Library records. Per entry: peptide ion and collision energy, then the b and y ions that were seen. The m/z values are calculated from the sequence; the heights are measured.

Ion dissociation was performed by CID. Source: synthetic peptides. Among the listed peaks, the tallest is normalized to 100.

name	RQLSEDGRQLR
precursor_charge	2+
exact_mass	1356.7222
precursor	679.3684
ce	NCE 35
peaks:
592.313 <100>(b10 2+) 601.318 <100>(y10 2+) 614.326 <33>(b5) 629.384 <50>(y5) 729.353 <50>(b6)

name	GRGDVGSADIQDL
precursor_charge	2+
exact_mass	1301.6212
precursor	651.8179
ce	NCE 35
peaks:
247.129 <10>(y2) 375.187 <18>(y3) 386.178 <7>(b4) 408.186 <6>(b9 2+) 464.728 <16>(b10 2+)
485.247 <20>(b5) 488.271 <7>(y4) 528.757 <44>(b11 2+) 542.268 <8>(b6) 586.271 <100>(b12 2+)
603.298 <10>(y5) 623.307 <4>(y12 2+) 629.300 <22>(b7) 674.336 <5>(y6) 700.337 <24>(b8)
761.368 <3>(y7) 815.364 <35>(b9) 818.389 <11>(y8) 917.457 <6>(y9) 928.448 <71>(b10)
1056.507 <37>(b11) 1089.506 <2>(y11) 1171.534 <2>(b12)

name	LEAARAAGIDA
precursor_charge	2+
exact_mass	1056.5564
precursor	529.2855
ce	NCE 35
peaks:
205.082 <34>(y2) 243.134 <19>(b2) 314.171 <5>(b3) 318.166 <3>(y3) 342.195 <1>(b7 2+)
370.706 <4>(b8 2+) 375.187 <9>(y4) 385.208 <5>(b4) 408.222 <4>(y9 2+) 427.248 <24>(b9 2+)
446.225 <9>(y5) 472.743 <16>(y10 2+) 484.762 <100>(b10 2+) 517.262 <18>(y6) 541.309 <8>(b5)
612.346 <9>(b6) 673.363 <8>(y7) 683.383 <35>(b7) 740.405 <11>(b8) 744.400 <8>(y8)
815.437 <47>(y9) 853.489 <80>(b9) 944.480 <1>(y10)

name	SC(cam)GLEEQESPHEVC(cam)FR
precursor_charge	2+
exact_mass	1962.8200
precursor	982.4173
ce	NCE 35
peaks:
305.091 <3>(b3) 322.187 <3>(y2) 418.175 <2>(b4) 482.218 <34>(y3) 547.218 <6>(b5)
581.286 <38>(y4) 644.791 <1>(y10 2+) 676.261 <4>(b6) 692.278 <3>(b12 2+) 709.312 <4>(y11 2+)
710.329 <28>(y5) 741.812 <1>(b13 2+) 773.833 <8>(y12 2+) 804.319 <6>(b7) 830.375 <3>(y13 2+)
847.388 <11>(y6) 858.886 <23>(y14 2+) 933.362 <14>(b8) 938.901 <5>(y15 2+) 944.441 <100>(y7)
1020.394 <11>(b9) 1031.473 <73>(y8) 1117.447 <2>(b10) 1160.515 <31>(y9) 1254.505 <15>(b11)
1288.574 <22>(y10) 1383.548 <27>(b12) 1417.616 <21>(y11) 1482.617 <28>(b13) 1546.659 <8>(y12)
1642.647 <3>(b14) 1716.765 <2>(y14) 1789.716 <5>(b15)

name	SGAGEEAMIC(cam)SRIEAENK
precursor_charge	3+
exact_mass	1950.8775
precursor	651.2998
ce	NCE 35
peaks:
216.098 <5>(b3) 261.156 <6>(y2) 273.119 <1>(b4) 352.185 <2>(y6 2+) 390.198 <2>(y3)
402.162 <9>(b5) 430.235 <3>(y7 2+) 461.235 <5>(y4) 473.751 <6>(y8 2+) 531.205 <10>(b6)
553.767 <20>(y9 2+) 590.278 <8>(y5) 602.242 <11>(b7) 610.309 <24>(y10 2+) 625.269 <18>(b12 2+)
675.829 <35>(y11 2+) 681.811 <4>(b13 2+) 703.362 <16>(y6) 711.347 <59>(y12 2+) 733.282 <8>(b8)
746.332 <10>(b14 2+) 775.869 <79>(y13 2+) 781.851 <4>(b15 2+) 840.390 <29>(y14 2+) 846.366 <15>(b9)
859.463 <5>(y7) 868.901 <100>(y15 2+) 903.393 <12>(b17 2+) 904.419 <34>(y16 2+) 932.930 <4>(y17 2+)
946.495 <2>(y8) 1006.397 <1>(b10) 1106.526 <1>(y9)

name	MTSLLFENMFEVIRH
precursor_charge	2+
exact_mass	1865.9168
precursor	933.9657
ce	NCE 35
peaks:
312.178 <30>(y2) 320.127 <1>(b3) 425.262 <21>(y3) 433.212 <5>(b4) 524.330 <40>(y4)
546.296 <6>(b5) 653.373 <40>(y5) 661.322 <12>(y10 2+) 693.364 <11>(b6) 717.864 <22>(y11 2+)
774.406 <18>(y12 2+) 800.441 <58>(y6) 817.922 <26>(y13 2+) 822.407 <10>(b7) 856.431 <9>(b14 2+)
868.445 <8>(y14 2+) 1045.525 <66>(y8) 1067.490 <14>(b9) 1174.567 <70>(y9) 1214.558 <7>(b10)
1321.636 <100>(y10) 1343.601 <10>(b11) 1434.720 <28>(y11) 1442.669 <9>(b12) 1547.804 <2>(y12)
1555.754 <13>(b13) 1634.836 <2>(y13) 1711.855 <36>(b14)

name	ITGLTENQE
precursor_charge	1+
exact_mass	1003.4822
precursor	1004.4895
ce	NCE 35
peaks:
385.245 <2>(b4) 390.162 <15>(y3) 486.292 <7>(b5) 519.205 <11>(y4) 615.335 <27>(b6)
620.252 <47>(y5) 729.378 <44>(b7) 733.336 <7>(y6) 790.358 <60>(y7) 857.436 <100>(b8)
891.405 <13>(y8)

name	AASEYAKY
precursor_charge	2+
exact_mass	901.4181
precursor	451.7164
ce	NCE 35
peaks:
143.081 <18>(b2) 182.081 <46>(y1) 230.114 <6>(b3) 310.176 <20>(y2) 359.156 <11>(b4)
361.179 <8>(b7 2+) 381.213 <60>(y3) 416.198 <6>(y7 2+) 522.219 <10>(b5) 544.277 <35>(y4)
593.257 <25>(b6) 673.319 <14>(y5) 721.352 <65>(b7) 760.351 <100>(y6) 831.388 <2>(y7)

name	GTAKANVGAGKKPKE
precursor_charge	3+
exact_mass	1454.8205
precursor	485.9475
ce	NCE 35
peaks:
148.060 <5>(y1) 315.203 <5>(y5 2+) 343.713 <30>(y6 2+) 350.193 <10>(b8 2+) 373.208 <20>(y3)
379.232 <25>(y7 2+) 407.743 <65>(y8 2+) 457.277 <10>(y9 2+) 501.303 <20>(y4) 514.298 <10>(y10 2+)
542.317 <20>(b12 2+) 543.289 <25>(b6) 549.817 <100>(y11 2+) 590.844 <5>(b13 2+) 613.864 <55>(y12 2+)
629.398 <10>(y5) 642.357 <15>(b7) 649.383 <75>(y13 2+) 654.891 <80>(b14 2+) 686.420 <45>(y6)
699.378 <15>(b8) 757.457 <20>(y7) 770.416 <10>(b9) 814.478 <15>(y8) 827.437 <5>(b10)

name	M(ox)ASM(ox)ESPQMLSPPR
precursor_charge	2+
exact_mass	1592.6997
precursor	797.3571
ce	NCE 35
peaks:
272.172 <21>(y2) 369.224 <100>(y3) 453.147 <5>(b4) 456.257 <100>(y4) 569.341 <26>(y5)
571.287 <10>(y10 2+) 582.190 <17>(b5) 644.805 <5>(y11 2+) 669.222 <38>(b6) 688.321 <38>(y12 2+)
700.381 <21>(y6) 723.839 <19>(y13 2+) 766.275 <86>(b7) 828.440 <2>(y7) 894.333 <5>(b8)
925.492 <60>(y8) 1012.524 <31>(y9) 1025.374 <12>(b9) 1138.458 <76>(b10) 1141.567 <14>(y10)
1225.490 <98>(b11) 1288.602 <7>(y11) 1322.542 <5>(b12) 1375.634 <5>(y12) 1419.595 <7>(b13)
1446.672 <5>(y13)

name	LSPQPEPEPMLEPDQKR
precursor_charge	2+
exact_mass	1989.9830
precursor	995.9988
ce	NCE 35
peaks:
426.235 <6>(b4) 431.272 <19>(y3) 557.290 <6>(y9 2+) 643.352 <28>(y5) 652.330 <9>(b6)
670.337 <28>(y11 2+) 772.395 <12>(y6) 783.385 <100>(y13 2+) 878.425 <22>(b8) 885.479 <6>(y7)
939.457 <12>(y16 2+) 975.478 <6>(b9) 1113.572 <25>(y9) 1219.603 <3>(b11) 1339.667 <31>(y11)
1348.645 <9>(b12) 1565.763 <16>(y13)

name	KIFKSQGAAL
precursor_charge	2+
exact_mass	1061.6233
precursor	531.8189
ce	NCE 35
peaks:
203.139 <9>(y2) 242.186 <11>(b2) 274.176 <2>(y3) 302.694 <2>(b5 2+) 331.198 <2>(y4)
366.724 <3>(b6 2+) 389.255 <20>(b3) 395.235 <2>(b7 2+) 411.229 <7>(y8 2+) 430.753 <12>(b8 2+)
459.256 <8>(y5) 466.272 <28>(b9 2+) 467.771 <16>(y9 2+) 517.350 <29>(b4) 546.288 <7>(y6)
604.382 <7>(b5) 674.383 <18>(y7) 732.440 <26>(b6) 789.462 <4>(b7) 821.452 <100>(y8)
860.499 <21>(b8) 931.536 <6>(b9) 934.536 <65>(y9)

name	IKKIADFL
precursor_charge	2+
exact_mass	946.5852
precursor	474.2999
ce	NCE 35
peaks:
242.186 <18>(b2) 279.170 <44>(y2) 335.218 <5>(b6 2+) 370.281 <7>(b3) 394.197 <6>(y3)
408.753 <78>(b7 2+) 417.758 <58>(y7 2+) 465.234 <87>(y4) 483.365 <12>(b4) 554.402 <19>(b5)
578.318 <6>(y5) 669.429 <49>(b6) 706.413 <100>(y6) 816.498 <34>(b7) 834.508 <23>(y7)

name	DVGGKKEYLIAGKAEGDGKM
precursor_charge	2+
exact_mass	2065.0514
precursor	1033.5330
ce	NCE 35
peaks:
329.146 <2>(b4) 335.175 <7>(y3) 450.202 <2>(y4) 457.241 <2>(b5) 507.223 <12>(y5)
585.336 <10>(b6) 636.266 <9>(y6) 680.385 <1>(b13 2+) 707.303 <17>(y7) 714.378 <8>(b7)
715.904 <3>(b14 2+) 780.425 <5>(b15 2+) 805.416 <4>(y15 2+) 808.936 <9>(b16 2+) 835.398 <8>(y8)
866.449 <51>(b17 2+) 869.464 <5>(y16 2+) 877.441 <9>(b8) 892.419 <36>(y9) 894.960 <8>(b18 2+)
897.975 <7>(y17 2+) 926.485 <23>(y18 2+) 959.007 <93>(b19 2+) 963.456 <42>(y10) 976.019 <100>(y19 2+)
990.525 <23>(b9) 1076.541 <20>(y11) 1103.609 <38>(b10) 1174.647 <18>(b11) 1189.625 <13>(y12)
1231.668 <9>(b12) 1352.688 <23>(y13) 1359.763 <16>(b13) 1430.800 <10>(b14) 1481.730 <17>(y14)
1559.843 <20>(b15) 1609.825 <10>(y15) 1616.864 <4>(b16) 1731.891 <16>(b17)